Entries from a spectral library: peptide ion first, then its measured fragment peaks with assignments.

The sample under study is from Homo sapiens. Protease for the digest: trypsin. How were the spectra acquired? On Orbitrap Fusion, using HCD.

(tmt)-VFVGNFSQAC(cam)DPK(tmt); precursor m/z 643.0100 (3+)
101.071|32 (immonium Q)
110.071|25
120.081|239 (immonium F)
133.043|33 (immonium C(cam))
136.076|28
172.072|20 (int GN)
173.453|27
173.462|47
175.119|25
185.055|13
200.103|13 (int QA)
213.087|18 (int DP)
216.098|49 (int SQ)
217.097|22
230.170|83 (cleaved tag)
232.075|19 (int AC(cam))
234.123|11
237.168|48 (y(2)^2)
248.181|20
256.092|13
274.118|12
276.065|36 (int C(cam)D)
287.135|22 (int SQA)
301.243|12 (a(1))
316.701|11
317.203|13
329.239|43 (b(1))
347.101|19 (int AC(cam)D)
371.135|33
373.723|18
376.151|11
376.275|124 (y(1))
433.260|13
447.258|46
457.149|11
465.241|15 (y(6)-H2O^2)
472.326|33
473.259|24
473.328|1000 (y(2))
475.341|26
476.307|90 (b(2))
481.769|34
482.264|37
490.283|22
490.774|39
537.283|25
545.798|11
546.290|16
547.380|14 (a(3))
570.345|14 (y(3)-H2O)
575.375|164 (b(3))
581.812|12
588.356|126 (y(3))
590.321|43
598.337|11
632.398|129 (b(4))
635.362|13
649.423|14
663.426|10
718.446|40 (a(5))
725.426|25
725.929|25
745.437|31
746.441|501 (b(5))
748.385|151 (y(4))
773.428|21
797.404|41
803.471|21
803.975|27
818.437|11
819.424|160 (y(5))
846.444|13
847.443|13
865.515|53 (a(6))
885.986|13
886.504|22
886.994|21
893.509|136 (b(6))
930.456|20 (y(6)-NH3)
947.482|33 (y(6))
952.551|15 (a(7))
962.529|80 (b(7)-H2O)
980.540|113 (b(7))
997.566|14
1034.516|18 (y(7))
1080.606|14 (a(8))
1090.589|13 (b(8)-H2O)
1108.599|51 (b(8))
1128.642|11
1179.637|36 (b(9))
1199.566|10
Conf.: very high, 99%

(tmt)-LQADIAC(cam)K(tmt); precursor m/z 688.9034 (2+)
135.519|29
135.630|26
135.742|27
135.853|26
136.965|18
155.126|18
172.223|29
172.349|22
173.149|46
173.456|222
173.465|42
175.156|35
186.153|37
188.160|35
229.166|32
230.156|24
230.170|845 (cleaved tag)
313.243|29
315.129|22 (int QAD)
315.259|231 (a(1))
330.268|29
343.254|468 (b(1))
347.159|19
352.480|19
376.275|255 (y(1))
405.745|28
405.786|19
405.824|19
405.853|30
409.629|19
409.990|17
432.598|18
443.319|48 (a(2))
457.776|19
471.312|371 (b(2))
491.273|18
502.950|19
513.983|18
514.354|43 (a(3))
518.301|18
535.306|24
536.306|293 (y(2))
542.349|152 (b(3))
560.361|23
585.338|21
585.390|29
586.004|19
589.807|19
607.343|434 (y(3))
610.339|31
611.850|18
620.385|22
638.372|22
640.352|21 (b(4)-NH3)
643.400|64
656.365|21
657.377|956 (b(4))
666.401|20
679.895|86 (precursor-H2O^2)
680.393|203 (precursor-NH3^2)
715.422|21
720.427|574 (y(4))
742.464|30 (a(5))
759.391|18
770.462|276 (b(5))
798.097|20
811.993|20
813.505|21 (a(6))
818.427|23 (y(5)-NH3)
835.454|243 (y(5))
841.497|230 (b(6))
858.308|20
877.423|21
906.492|407 (y(6))
911.517|18
919.449|24
930.508|18
934.995|17
953.953|17
956.962|20
973.532|36 (a(7))
1001.526|164 (b(7))
1016.537|63 (y(7)-H2O)
1017.529|112 (y(7)-NH3)
1019.542|165
1034.550|536 (y(7))
1044.533|21
1045.518|17
1109.036|19
1128.654|22
1147.635|276
1201.645|56
1202.652|60
1204.657|94
1218.670|384
1219.671|1000
1221.678|978
1222.679|999
1239.663|19
1355.767|19
Conf.: very high, 99%

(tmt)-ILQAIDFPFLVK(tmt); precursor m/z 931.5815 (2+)
103.509|63
103.513|28
103.564|84
103.569|36
108.846|19
114.512|16
120.081|46 (immonium F)
173.150|29
173.454|114
173.463|89
176.159|27
189.783|14
217.134|22 (int FP-CO)
229.167|25
230.170|576 (cleaved tag)
242.150|28 (int LQ)
245.128|47 (int FP)
248.180|14
300.156|16 (int AID)
313.187|27 (int LQA)
315.259|268 (a(1))
339.988|14
342.251|17
342.272|19
343.254|562 (b(1))
358.213|38 (int PFL)
376.247|16
376.275|583 (y(1))
376.304|17
384.763|29
404.372|16
428.214|17 (int QAID)
428.343|34 (a(2))
442.275|15
455.333|21
456.338|383 (b(2))
457.281|17 (int PFLV)
473.365|28
474.341|19
475.344|278 (y(2))
507.227|14 (int DFPF)
515.812|19
541.300|16
556.402|66 (a(3))
583.395|25
584.397|509 (b(3))
588.428|207 (y(3))
620.309|22
627.440|62 (a(4))
654.434|18
655.434|517 (b(4))
675.424|19
677.431|22
719.380|14
735.499|69 (y(4))
740.523|58 (a(5))
768.518|352 (b(5))
811.562|17
831.547|35
832.550|724 (y(5))
866.523|24 (b(6)-NH3)
882.542|41
883.545|1000 (b(6))
909.087|14
922.575|65 (precursor-H2O^2)
923.074|144 (precursor-NH3^2)
978.617|28
979.618|616 (y(6))
1002.620|95 (a(7))
1030.614|558 (b(7))
1076.626|17 (y(7)-H2O)
1094.645|412 (y(7))
1127.672|22 (b(8))
1206.727|14
1207.729|227 (y(8))
1217.714|15
1246.742|22 (a(9))
1274.734|121 (b(9))
1278.768|225 (y(9))
1359.826|37 (a(10))
1370.792|18 (b(10)-NH3)
1387.818|126 (b(10))
1389.794|55 (y(10)-NH3)
1405.817|17
1406.819|137 (y(10))
1407.828|137 (y(10) isotope)
1458.892|18 (a(11))
1468.876|14 (b(11)-H2O)
1486.890|107 (b(11))
1504.914|17
1519.908|224 (y(11))
1632.990|70
1686.987|17
1688.006|33
1690.003|18
1704.032|92
1705.034|193
1706.025|240
1834.250|14
1861.620|15
Conf.: very high, 99%

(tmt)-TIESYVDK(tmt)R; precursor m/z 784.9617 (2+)
110.071|23
115.086|23
115.281|20
115.286|20
155.125|25
156.122|19
158.136|21
159.133|26
173.149|42
173.459|227
175.119|94 (y(1))
175.156|29
176.159|32
188.160|18
226.118|19
230.170|326 (cleaved tag)
248.181|56
266.692|37
287.192|23
303.221|45 (a(1))
331.217|157 (b(1))
362.206|37
376.275|111
390.201|65
416.307|25 (a(2))
430.249|17
444.301|90 (b(2))
472.344|22
491.303|25
498.788|23 (y(6)^2)
505.318|23
515.350|87 (y(2)-NH3)
529.319|31
531.374|42
532.377|1000 (y(2))
545.347|25 (a(3))
562.340|29
573.344|161 (b(3))
583.371|21
584.361|18
619.849|19 (y(8)^2)
630.374|31 (y(3)-NH3)
633.377|39
647.404|31 (y(3))
655.030|24
655.365|20
655.700|22
658.362|73
660.376|72 (b(4))
667.433|31
697.896|49 (b(8)^2)
706.403|50
706.905|238
707.898|39
746.474|26 (y(4))
748.953|45
752.990|33
753.410|17
753.487|280
753.934|25
754.940|192
762.437|20
762.947|79
767.936|25
775.453|19
775.952|215 (precursor-H2O^2)
776.446|642 (precursor-NH3^2)
795.446|24 (a(5))
823.442|69 (b(5))
871.812|26
883.477|28
902.547|20
904.978|21
909.537|32 (y(5))
922.506|47 (b(6))
939.539|28
982.040|48
993.510|22
996.567|136 (y(6))
1019.529|18 (b(7)-H2O)
1036.533|32
1037.535|834 (b(7))
1090.556|17
1098.070|44
1108.590|21 (y(7)-NH3)
1125.611|85 (y(7))
1221.677|19 (y(8)-NH3)
1238.689|119 (y(8))
1257.680|20
1339.746|98
1351.849|17
1375.752|18
1379.749|21
1393.756|65
1394.762|100
1396.764|71
1410.784|128
1411.779|315
1412.785|339
1413.787|366
Conf.: high, 90%

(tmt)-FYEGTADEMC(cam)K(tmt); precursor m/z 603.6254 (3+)
102.055|88 (immonium E)
104.053|98 (immonium M)
110.071|16
120.080|20 (immonium F)
133.043|45 (immonium C(cam))
136.075|15 (immonium Y)
141.065|31 (int GT-H2O)
149.074|14
159.076|29 (int GT)
167.082|14
173.459|203
185.055|24
185.092|13
187.071|43 (int EG)
199.072|12
217.081|36 (int DE-CO)
230.170|161 (cleaved tag)
240.187|12
243.080|13
245.077|149 (int DE)
248.180|34
259.652|19
260.143|27 (y(2)-NH3^2)
268.657|111 (y(2)^2)
270.108|18 (int EGT-H2O)
288.119|19 (int EGT)
298.103|15 (int ADE-H2O)
316.113|32 (int ADE)
334.176|44 (y(3)^2)
345.139|28 (int GTAD)
375.272|17
376.275|430 (y(1))
377.239|98 (b(1))
391.206|55
400.214|20
404.553|14
404.602|26
404.630|16
405.204|49
414.210|16
426.726|64
438.201|15
440.725|46
462.247|15
472.805|15
498.237|66
512.308|28 (a(2))
519.279|21 (y(2)-NH3)
535.301|56
536.306|1000 (y(2))
540.302|149 (b(2))
554.261|13
570.347|13
570.848|24
576.337|13
582.330|18
588.654|40
597.650|18
620.324|17
641.352|27 (a(3))
644.592|13
657.623|12
659.532|13
666.345|14
667.347|351 (y(3))
668.408|32
668.904|49
669.346|250 (b(3))
671.344|16
726.367|246 (b(4))
753.061|12
763.410|12
778.377|57 (y(4)-H2O)
783.388|42
796.388|104 (y(4))
799.418|82 (a(5))
809.403|180 (b(5)-H2O)
826.414|15
827.414|271 (b(5))
840.950|13
848.403|15
852.439|14
870.456|38 (a(6))
880.442|41 (b(6)-H2O)
895.404|13
898.453|160 (b(6))
911.417|105 (y(5))
982.449|26 (y(6))
995.470|21 (b(7)-H2O)
1012.472|16
1013.478|373 (b(7))
1114.525|66 (a(8))
1124.511|33 (b(8)-H2O)
1142.520|297 (b(8))
1217.094|13
1245.562|12 (a(9))
1273.566|23 (b(9))
1391.935|13
1487.380|13
1699.917|13
Conf.: very high, 99%

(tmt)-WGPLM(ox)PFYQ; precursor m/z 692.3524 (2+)
101.071|29 (immonium Q)
102.055|27
104.053|23 (immonium M)
110.071|27
120.081|153 (immonium F)
133.043|32
136.076|288 (immonium Y)
147.076|365 (y(1))
159.092|51 (immonium W)
169.097|43
173.454|111
173.463|97
175.119|109
181.097|29
183.150|37
211.144|30
217.133|526
230.170|223 (cleaved tag)
245.096|44
245.128|317
247.196|44
248.181|37
268.165|46 (int GPL)
276.086|40
283.144|32
285.664|76
292.129|39 (y(2)-H2O)
293.113|55 (y(2)-NH3)
301.207|45
310.139|419 (y(2))
319.218|59
328.209|87
342.207|71
343.254|26
376.275|223
380.196|25
388.252|41 (a(1))
392.164|33 (int M(ox)PF)
408.191|156 (int PFY)
415.725|147
416.230|354
441.781|23
442.285|28
473.271|205 (b(2))
473.327|103
486.288|28
489.360|98
491.788|71
505.787|25
554.261|188 (y(4))
557.360|28
560.399|29
574.376|32
583.280|27
585.356|63
613.365|23
618.402|76
655.414|172 (a(4))
660.354|41 (precursor-CH4SO^2)
682.412|44
683.408|889 (b(4))
717.389|31
722.454|51
731.484|28
738.451|148
745.386|114
759.413|23
765.377|54
766.445|384 (b(5)-CH4SO)
782.451|28
800.474|34
808.369|24
828.540|106
829.441|34
830.443|1000 (b(5))
882.559|28
884.463|30
908.450|28
912.447|65
968.535|393
975.605|37
982.574|101
1010.571|106 (b(7)-CH4SO)
1025.530|81
1046.573|94 (a(7))
1062.586|32
1074.556|110 (b(7))
1083.561|90
1138.613|48
1145.637|87
1153.512|25
1154.601|30
1209.639|43 (a(8))
1210.627|27
1224.448|27
1225.632|40
1226.632|45
1227.638|59
1229.645|99
1237.624|36 (b(8))
Conf.: high, 95%